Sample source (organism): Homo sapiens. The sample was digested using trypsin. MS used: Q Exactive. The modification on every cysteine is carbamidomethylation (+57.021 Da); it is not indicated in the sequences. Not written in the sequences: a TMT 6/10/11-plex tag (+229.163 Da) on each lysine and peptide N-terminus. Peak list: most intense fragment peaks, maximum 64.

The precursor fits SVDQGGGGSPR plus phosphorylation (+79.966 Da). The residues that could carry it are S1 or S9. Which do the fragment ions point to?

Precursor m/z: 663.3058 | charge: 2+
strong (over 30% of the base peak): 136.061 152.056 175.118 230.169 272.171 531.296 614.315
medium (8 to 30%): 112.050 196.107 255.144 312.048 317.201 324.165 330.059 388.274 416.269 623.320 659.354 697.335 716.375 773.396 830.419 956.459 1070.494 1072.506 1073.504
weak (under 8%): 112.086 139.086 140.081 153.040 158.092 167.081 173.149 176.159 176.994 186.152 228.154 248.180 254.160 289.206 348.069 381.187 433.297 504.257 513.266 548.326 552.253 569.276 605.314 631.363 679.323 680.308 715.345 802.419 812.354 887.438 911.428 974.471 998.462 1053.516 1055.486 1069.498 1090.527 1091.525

S9 fits b(1) at 317.201, b(3) at 531.296 and b(7) at 830.419; the alternative, S1, fails to. Answer: S9 (SVDQGGGGS[Phospho]PR).

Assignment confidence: confident
Peak identities: 112.086 is R-NH3 immonium; 158.092 is y(1)-NH3; 175.118 is y(1); 230.169 is cleaved tag; 254.160 is y(2)-H2O; 255.144 is y(2)-NH3; 272.171 is y(2); 289.206 is a(1); 317.201 is b(1); 388.274 is a(2); 416.269 is b(2); 531.296 is b(3); 569.276 is y(7)-H3PO4; 614.315 is parent-H3PO4(2+); 631.363 is a(4); 659.354 is b(4); 697.335 is y(8)-H3PO4; 716.375 is b(5); 773.396 is b(6); 802.419 is a(7); 812.354 is y(9)-H3PO4; 830.419 is b(7); 887.438 is b(8); 911.428 is y(10)-H3PO4; 956.459 is b(9)-H3PO4; 1053.516 is b(10)-H3PO4